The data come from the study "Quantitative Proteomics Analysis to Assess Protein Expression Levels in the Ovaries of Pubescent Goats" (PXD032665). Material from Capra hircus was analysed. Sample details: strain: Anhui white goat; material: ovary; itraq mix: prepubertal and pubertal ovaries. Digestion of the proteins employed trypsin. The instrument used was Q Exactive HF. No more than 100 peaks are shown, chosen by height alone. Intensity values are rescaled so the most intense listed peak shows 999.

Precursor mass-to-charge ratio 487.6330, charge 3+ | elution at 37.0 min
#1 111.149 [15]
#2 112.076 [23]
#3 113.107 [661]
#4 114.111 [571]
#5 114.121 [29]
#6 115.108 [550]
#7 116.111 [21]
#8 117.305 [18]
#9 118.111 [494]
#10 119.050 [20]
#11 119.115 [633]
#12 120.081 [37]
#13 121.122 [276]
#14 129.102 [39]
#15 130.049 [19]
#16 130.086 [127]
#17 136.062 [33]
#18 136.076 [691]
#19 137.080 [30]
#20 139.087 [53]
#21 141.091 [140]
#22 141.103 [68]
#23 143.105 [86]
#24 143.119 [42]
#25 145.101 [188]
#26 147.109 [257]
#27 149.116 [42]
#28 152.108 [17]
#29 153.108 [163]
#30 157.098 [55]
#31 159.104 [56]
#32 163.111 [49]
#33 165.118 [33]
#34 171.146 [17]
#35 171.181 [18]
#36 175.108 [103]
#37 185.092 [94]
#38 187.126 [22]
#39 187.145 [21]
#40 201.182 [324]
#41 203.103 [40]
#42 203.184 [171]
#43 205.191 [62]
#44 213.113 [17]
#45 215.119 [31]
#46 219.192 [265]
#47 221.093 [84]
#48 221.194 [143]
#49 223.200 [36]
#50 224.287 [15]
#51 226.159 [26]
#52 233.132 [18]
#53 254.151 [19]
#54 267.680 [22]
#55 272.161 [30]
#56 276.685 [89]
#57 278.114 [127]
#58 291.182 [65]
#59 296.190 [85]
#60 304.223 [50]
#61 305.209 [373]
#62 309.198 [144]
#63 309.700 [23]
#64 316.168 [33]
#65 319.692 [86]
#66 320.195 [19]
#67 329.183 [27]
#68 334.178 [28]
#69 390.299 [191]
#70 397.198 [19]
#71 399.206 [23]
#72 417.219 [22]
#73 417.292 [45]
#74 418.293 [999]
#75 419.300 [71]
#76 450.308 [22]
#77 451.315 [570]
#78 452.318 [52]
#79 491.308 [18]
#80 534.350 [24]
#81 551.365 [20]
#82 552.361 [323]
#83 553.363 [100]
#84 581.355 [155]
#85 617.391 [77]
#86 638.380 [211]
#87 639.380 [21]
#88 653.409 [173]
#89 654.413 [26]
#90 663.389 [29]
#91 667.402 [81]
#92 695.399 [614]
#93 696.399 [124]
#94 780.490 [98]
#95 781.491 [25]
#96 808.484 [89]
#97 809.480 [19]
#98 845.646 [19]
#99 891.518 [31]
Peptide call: (itraq8)-IYGGLTTK(itraq8) [firm, 99%]
Chemical formula: C53[13C]14H113N15[15N]2O18; Precursor mass error: -6.0 ppm; Cleavages seen: 7 of 7; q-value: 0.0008; Neutral mass: 1459.877 Da; Order not shown by the fragments: none
What each peak is: 418.29 [b1] | 136.08 [imm(Y)] | 113.11 [tag reporter] | 119.12 [tag reporter] | 695.40 [b4] | 114.11 [tag reporter] | 451.32 [y1] | 115.11 [tag reporter] | 118.11 [tag reporter] | 305.21 [tag ion] | 552.36 [y2] | 121.12 [tag reporter] | 638.38 [b3] | 390.30 [a1] | 653.41 [y3] | 581.36 [b2] | 278.11 [int. YGG] | 696.40 [b4 M+1] | 175.11 [int. TT-CO] | 553.36 [y2 M+1] | 780.49 [a5] | 185.09 [int. TT-H2O] | 808.48 [b5] | 276.69 [y2++] | 221.09 [int. YG] | 667.40 [a4] | 419.30 [b1 M+1] | 452.32 [y1 M+1] | 203.10 [int. TT] | 891.52 [b6-H2O] | 137.08 [imm(Y) M+1] | 272.16 [int. GLT] | 114.12 [tag reporter] | 226.16 [y1++] | 654.41 [y3 M+1] | 781.49 [a5 M+1] | 534.35 [y2-H2O] | 267.68 [y2-H2O++] | 639.38 [b3 M+1] | 116.11 [tag reporter]